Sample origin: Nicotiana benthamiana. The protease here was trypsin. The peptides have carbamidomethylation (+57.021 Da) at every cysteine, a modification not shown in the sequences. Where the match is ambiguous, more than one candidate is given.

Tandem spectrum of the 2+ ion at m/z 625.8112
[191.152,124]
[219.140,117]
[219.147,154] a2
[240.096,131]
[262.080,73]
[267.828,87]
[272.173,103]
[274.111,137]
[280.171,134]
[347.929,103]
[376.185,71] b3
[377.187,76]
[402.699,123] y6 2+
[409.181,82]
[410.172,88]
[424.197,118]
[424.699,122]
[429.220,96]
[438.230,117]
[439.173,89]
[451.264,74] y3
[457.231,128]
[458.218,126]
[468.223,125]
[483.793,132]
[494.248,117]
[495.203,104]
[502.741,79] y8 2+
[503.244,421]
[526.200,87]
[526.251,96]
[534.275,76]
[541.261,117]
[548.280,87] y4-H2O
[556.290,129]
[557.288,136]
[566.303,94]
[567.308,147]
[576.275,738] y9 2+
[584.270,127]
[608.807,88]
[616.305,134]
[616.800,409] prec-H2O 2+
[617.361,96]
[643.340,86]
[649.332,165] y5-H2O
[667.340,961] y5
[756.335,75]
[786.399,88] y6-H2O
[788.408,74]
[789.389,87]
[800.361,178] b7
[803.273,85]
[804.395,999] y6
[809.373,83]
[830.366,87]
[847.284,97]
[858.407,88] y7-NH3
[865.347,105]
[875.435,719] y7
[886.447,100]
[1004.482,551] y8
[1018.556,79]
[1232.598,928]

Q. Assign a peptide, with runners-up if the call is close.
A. VFEAHTDYIR
Posterior probability: 99%